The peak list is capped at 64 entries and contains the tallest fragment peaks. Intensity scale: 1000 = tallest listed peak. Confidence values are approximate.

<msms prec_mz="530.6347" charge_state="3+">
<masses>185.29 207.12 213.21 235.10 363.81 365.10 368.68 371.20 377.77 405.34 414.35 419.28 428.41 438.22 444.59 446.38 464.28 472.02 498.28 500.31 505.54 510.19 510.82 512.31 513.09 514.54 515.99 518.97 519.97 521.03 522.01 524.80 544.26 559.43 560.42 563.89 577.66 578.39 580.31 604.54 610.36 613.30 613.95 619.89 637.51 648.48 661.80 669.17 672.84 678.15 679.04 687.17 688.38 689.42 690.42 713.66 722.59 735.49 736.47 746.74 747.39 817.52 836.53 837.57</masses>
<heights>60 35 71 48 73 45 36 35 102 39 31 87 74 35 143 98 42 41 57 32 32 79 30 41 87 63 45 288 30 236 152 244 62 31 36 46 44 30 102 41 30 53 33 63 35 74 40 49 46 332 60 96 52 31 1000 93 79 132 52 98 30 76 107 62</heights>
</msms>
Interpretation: GSDRKPLTSIAVFAK
Chance of being right: 0.99
Competing matches: none in contention
Elemental formula: C71H120N20O21; Calculated mass: 1588.8937 Da; Precursor mass error: -7.2 ppm; Species: Chlamydomonas reinhardtii
Annotation:
464.28 → y4
648.48 → y6
735.49 → y7
836.53 → y8
444.59 → y12 3+
544.26 → b5
377.77 → b7 2+
687.17 → b13 2+
446.38 → y4-H2O
678.15 → b13-H2O 2+
713.66 → b14-H2O 2+
524.80 → precursor-H2O 3+

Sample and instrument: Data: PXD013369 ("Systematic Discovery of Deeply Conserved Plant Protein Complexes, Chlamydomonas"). Organism of origin: Chlamydomonas reinhardtii. Sample details: run type: fraction series; strain: UTEX 2337 (cell wall-less); material: whole cells; extract: nuclear extract (CelLytic PN kit); method: size exclusion fractionation (BioSep-SEC-s4000), Orbitrap Fusion; fraction: 34. Cleavage enzyme: trypsin. Fragments were measured at unit resolution, so match them within 0.5 m/z.